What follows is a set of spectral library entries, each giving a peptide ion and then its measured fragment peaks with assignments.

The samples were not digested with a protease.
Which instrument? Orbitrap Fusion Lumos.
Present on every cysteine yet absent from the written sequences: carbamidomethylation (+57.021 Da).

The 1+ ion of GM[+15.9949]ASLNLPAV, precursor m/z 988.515
(110.071,111)
(129.102,282)
(136.075,123)
(169.097,264)
(200.138,101)
(205.063,395) (b2)
(219.078,103)
(228.133,278)
(254.148,133)
(273.125,100)
(276.099,295) (b3)
(286.175,997) (y3)
(315.164,222) (internal-SLN)
(318.146,134)
(344.161,156)
(345.121,199)
(363.132,241) (b4)
(370.141,223)
(386.202,170) (internal-ASLN)
(387.168,158)
(389.183,137)
(394.206,159)
(399.258,252) (y4)
(412.216,119) (b5-CH4SO)
(413.182,160)
(415.160,131)
(428.248,138) (internal-SLNL)
(431.194,168)
(441.177,195)
(442.136,99)
(448.219,112) (a5)
(450.234,110)
(454.266,95)
(458.204,215) (b5-H2O)
(463.229,149)
(471.289,142)
(476.215,101) (b5)
(484.184,137)
(484.221,126)
(486.201,103)
(491.220,106)
(498.272,106)
(499.287,338)
(508.250,97)
(509.233,445)
(526.263,333)
(545.237,150)
(555.220,277)
(562.789,94)
(572.247,178) (b6-H2O)
(573.232,388) (b6-NH3)
(578.961,98)
(590.258,214) (b6)
(594.322,258)
(604.307,312)
(621.334,147)
(622.314,514)
(639.342,1000) (b7-CH4SO)
(657.338,141)
(658.319,223)
(668.305,119)
(685.331,325) (b7-H2O)
(686.316,476) (b7-NH3)
(703.340,518) (b7)
Confidence: confident

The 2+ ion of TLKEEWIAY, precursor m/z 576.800
(102.055,65) (imm(E))
(110.071,66)
(120.081,154)
(129.102,112)
(132.102,149)
(136.075,213) (imm(Y))
(159.091,76) (imm(W))
(165.054,118)
(166.086,34)
(182.081,542) (y1)
(187.143,154) (a2)
(197.128,95) (b2-H2O)
(207.113,46)
(215.138,80) (b2)
(233.164,72)
(243.133,368)
(253.117,384) (y2)
(259.122,44)
(275.124,34)
(311.188,37)
(389.205,91)
(398.217,85)
(426.159,78)
(436.746,44)
(445.171,44) (internal-EEW)
(459.126,33)
(472.275,33) (b4)
(535.275,63)
(536.279,91)
(573.266,113) (internal-KEEW)
(601.318,90) (b5)
(621.370,35)
(630.334,44)
(648.361,54)
(649.363,131)
(658.352,47)
(686.348,201)
(744.347,44)
(750.412,124)
(757.384,113)
(759.401,172) (a6)
(760.383,72)
(769.386,69) (b6-H2O)
(771.424,39)
(777.402,199)
(778.405,1000)
(787.396,736) (b6)
(798.377,44)
(830.435,42)
(855.464,34)
(858.433,79)
(863.490,148)
(872.481,91) (a7)
(882.469,75) (b7-H2O)
(890.482,54)
(891.487,492)
(900.480,284) (b7)
(907.433,42)
(938.450,74) (y7)
(966.462,33)
(971.517,131) (b8)
(1015.561,40)
(1020.534,256)
(1035.500,57)
Confidence: confident

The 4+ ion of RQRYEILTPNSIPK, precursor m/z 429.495
(120.080,15)
(129.102,96) (y1-H2O)
(130.086,30) (y1-NH3)
(136.075,30) (imm(Y))
(147.112,78) (y1)
(152.106,14)
(173.128,24)
(202.081,15) (internal-NS)
(212.102,78) (internal-PN)
(221.137,22) (b3++)
(226.154,87) (y2-H2O)
(244.164,615) (y2)
(273.491,14)
(281.123,49) (internal-PNS-H2O)
(297.153,17)
(299.134,82) (internal-PNS)
(319.185,18) (y6-H2O++)
(337.665,13)
(357.248,34) (y3)
(358.676,23) (b5-NH3++)
(366.212,21)
(384.222,26)
(394.207,47)
(412.216,40) (internal-PNSI)
(415.732,22)
(423.239,107)
(424.233,17)
(432.565,18)
(444.280,83) (y4)
(480.773,25)
(541.292,28) (y5-NH3)
(558.322,92) (y5)
(569.291,23)
(579.328,17) (b9++)
(604.328,18) (b4)
(638.349,134) (y6-NH3)
(655.375,292) (y6)
(656.853,13)
(662.343,18)
(679.862,14) (b11++)
(680.361,28)
(705.376,158) (a5)
(716.345,92) (b5-NH3)
(733.370,1000) (b5)
(818.459,357) (a6)
(829.426,72) (b6-NH3)
(846.452,757) (b6)
(863.481,53)
(914.514,20)
(931.542,684) (a7)
(959.538,998) (b7)
(988.562,74)
(1014.564,143)
(1016.555,491)
(1032.590,526) (a8)
(1042.574,619) (b8-H2O)
(1060.585,820) (b8)
(1111.630,139) (y10)
(1174.668,71)
(1243.684,36) (a10)
(1253.671,46) (b10-H2O)
(1271.680,200) (b10)
(1330.714,89)
(1340.701,118) (b11-H2O)
Confidence: confident

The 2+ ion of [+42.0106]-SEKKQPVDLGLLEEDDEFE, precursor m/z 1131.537
(120.080,13) (imm(F))
(129.102,32)
(178.150,11)
(240.133,12)
(295.127,35) (y2)
(312.153,14) (internal-PVD)
(360.102,17) (internal-EDD)
(447.186,12)
(471.132,12)
(489.145,17) (internal-EEDD)
(497.269,10) (b4-H2O)
(515.281,25) (b4)
(618.189,24)
(625.330,31) (b5-H2O)
(643.338,113) (b5)
(709.288,20)
(783.263,10) (y6)
(793.379,19)
(821.382,15)
(822.376,30)
(839.459,40) (b7)
(912.307,21) (y7)
(950.424,27)
(954.487,83) (b8)
(969.436,12)
(970.980,17)
(1002.992,12)
(1025.386,16) (y8)
(1044.506,34)
(1067.566,48) (b9)
(1124.589,23) (b10)
(1195.493,11) (y10)
(1237.676,59) (b11)
(1308.579,23) (y11)
(1350.753,54) (b12)
(1479.799,47) (b13)
(1609.843,13)
(1619.735,16) (y14)
(1723.869,40) (b15)
(1838.895,186) (b16)
(1967.941,118) (b17)
(2115.001,59) (b18)
(2245.041,95)
(2262.056,1000) (p)
Confidence: confident